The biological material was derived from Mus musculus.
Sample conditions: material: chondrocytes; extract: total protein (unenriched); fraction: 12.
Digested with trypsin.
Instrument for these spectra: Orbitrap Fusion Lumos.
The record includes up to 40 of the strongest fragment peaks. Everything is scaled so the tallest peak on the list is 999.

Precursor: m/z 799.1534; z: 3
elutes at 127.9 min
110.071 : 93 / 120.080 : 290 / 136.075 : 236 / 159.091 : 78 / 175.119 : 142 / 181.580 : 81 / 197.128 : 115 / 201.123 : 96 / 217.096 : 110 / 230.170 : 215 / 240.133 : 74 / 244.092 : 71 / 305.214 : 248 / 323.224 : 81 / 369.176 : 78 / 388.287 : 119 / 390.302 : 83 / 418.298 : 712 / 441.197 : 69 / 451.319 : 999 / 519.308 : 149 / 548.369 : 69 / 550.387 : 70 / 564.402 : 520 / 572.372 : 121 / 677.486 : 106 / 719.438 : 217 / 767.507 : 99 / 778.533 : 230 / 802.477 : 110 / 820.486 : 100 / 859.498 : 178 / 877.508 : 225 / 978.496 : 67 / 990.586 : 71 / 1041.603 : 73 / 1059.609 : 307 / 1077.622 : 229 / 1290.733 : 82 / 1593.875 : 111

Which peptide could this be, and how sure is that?
(tmtpro)-LPGFTGLSIADQITLLK(tmtpro) (confidence 99%)

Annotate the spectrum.
451.319	y1
564.402	y2
677.486	y3
778.533	y4
418.298	b1
572.372	b3
719.438	b4
820.486	b5
877.508	b6
990.586	b7
1077.622	b8
802.477	b5-H2O
859.498	b6-H2O
1059.609	b8-H2O
390.302	a1
201.123	internal LS
244.092	internal DQ
120.080	imm F
305.214	intact tag

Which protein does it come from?
Retinoic acid receptor gamma (Rarg, P18911), residues 248 to 264.

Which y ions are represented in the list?
y1, y2, y3 and y4.